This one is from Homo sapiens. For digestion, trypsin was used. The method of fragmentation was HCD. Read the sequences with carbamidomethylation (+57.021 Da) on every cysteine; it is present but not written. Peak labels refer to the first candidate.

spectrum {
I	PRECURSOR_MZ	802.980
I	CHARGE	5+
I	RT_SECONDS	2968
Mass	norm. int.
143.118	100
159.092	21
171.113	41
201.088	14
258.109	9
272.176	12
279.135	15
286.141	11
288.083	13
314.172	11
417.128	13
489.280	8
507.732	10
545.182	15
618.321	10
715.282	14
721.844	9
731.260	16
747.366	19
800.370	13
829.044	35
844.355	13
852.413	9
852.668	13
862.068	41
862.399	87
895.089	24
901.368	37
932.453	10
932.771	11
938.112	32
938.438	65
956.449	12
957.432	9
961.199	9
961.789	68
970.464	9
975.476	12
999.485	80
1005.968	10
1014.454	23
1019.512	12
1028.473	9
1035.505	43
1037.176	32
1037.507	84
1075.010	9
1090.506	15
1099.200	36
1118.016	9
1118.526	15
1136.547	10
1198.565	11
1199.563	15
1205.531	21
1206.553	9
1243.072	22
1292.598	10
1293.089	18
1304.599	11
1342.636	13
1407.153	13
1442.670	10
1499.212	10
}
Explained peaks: 489.280 (y4+); 618.321 (y5+); 747.366 (y6+); 862.399 (y7+); 975.476 (y8+); 1090.506 (y9+); 1205.531 (y10+); 1304.599 (y11+); 1005.968 (y17++); 1118.016 (y19++); 1243.072 (y21++); 829.044 (y21+++); 1292.598 (y22++); 862.068 (y22+++); 895.089 (y23+++); 938.112 (y24+++); 961.789 (y25+++); 999.485 (y26+++); 1037.176 (y27+++); 1099.200 (y28+++); 171.113 (b2+); 286.141 (b3+); 901.368 (b8+); 1014.454 (b9+); 1198.565 (b11+); 143.118 (a2+); 201.088 (internal-AE); 258.109 (internal-EQ); 288.083 (internal-DGD); 314.172 (internal-LAE); 417.128 (internal-DGDE); 159.092 (W immonium); 938.438 (y24+++ isotope); 1037.507 (y27+++ isotope); 1118.526 (y19++ isotope); 1199.563 (b11+ isotope); 1293.089 (y22++ isotope)
Likeliest peptide: AVDGDEQWILAEVVSYSHATNKYEVDDIDEEGKER at M+1
Match probability: 90%
Matched intensity: 76% | Bonds covered: 20 of 34 | Source protein: SAGA-associated factor 29 (SGF29, Q96ES7) | Protein positions: 168-202 | Protein's organism: Homo sapiens | Residues the ladder does not order: A1-V2, G4-Q7, S15-Y16, S17-H18, A19-E24, G32-R35